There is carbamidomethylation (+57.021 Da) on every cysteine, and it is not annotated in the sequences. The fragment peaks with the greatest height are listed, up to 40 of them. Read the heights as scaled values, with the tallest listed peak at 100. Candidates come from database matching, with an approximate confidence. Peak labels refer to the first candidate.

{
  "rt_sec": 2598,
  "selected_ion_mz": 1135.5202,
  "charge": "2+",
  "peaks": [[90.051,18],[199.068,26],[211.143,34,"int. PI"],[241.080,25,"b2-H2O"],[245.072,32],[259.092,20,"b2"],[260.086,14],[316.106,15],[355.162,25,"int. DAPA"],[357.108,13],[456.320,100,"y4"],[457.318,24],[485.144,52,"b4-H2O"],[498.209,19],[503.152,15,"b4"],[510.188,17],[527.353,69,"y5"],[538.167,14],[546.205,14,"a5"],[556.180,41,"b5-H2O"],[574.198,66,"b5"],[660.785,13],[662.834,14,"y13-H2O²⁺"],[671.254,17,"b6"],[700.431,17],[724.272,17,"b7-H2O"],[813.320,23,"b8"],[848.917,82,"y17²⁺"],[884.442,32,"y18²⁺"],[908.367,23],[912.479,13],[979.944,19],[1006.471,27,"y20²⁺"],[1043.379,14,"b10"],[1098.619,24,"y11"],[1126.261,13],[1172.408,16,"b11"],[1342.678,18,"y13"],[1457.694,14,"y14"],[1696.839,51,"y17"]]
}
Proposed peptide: EEEDAPAADDEDTGAQVAPIVK
Assignment confidence: 0.90
Alternative assignments: n/a
Mods: none | Theoretical neutral mass: 2269.0234 Da | Error: +1.1 ppm | Bond coverage: 10 of 21 | Precursor neutral mass: 2269.026 Da | Residues whose order the peaks leave open: E3-D4, D12-V17, P19-K22

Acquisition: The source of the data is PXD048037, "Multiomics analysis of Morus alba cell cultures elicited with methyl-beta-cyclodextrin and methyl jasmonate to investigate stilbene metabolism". Organism: Morus alba. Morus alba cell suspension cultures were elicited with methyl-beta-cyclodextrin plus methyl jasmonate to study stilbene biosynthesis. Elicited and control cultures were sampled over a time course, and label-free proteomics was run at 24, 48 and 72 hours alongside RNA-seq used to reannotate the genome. Sample conditions: material: suspension culture cells; extract: total protein, phenol extraction, tryptic digest. The proteins had been digested by trypsin. The spectra come from 6550 iFunnel Q-TOF LC/MS, and fragmentation was by CID.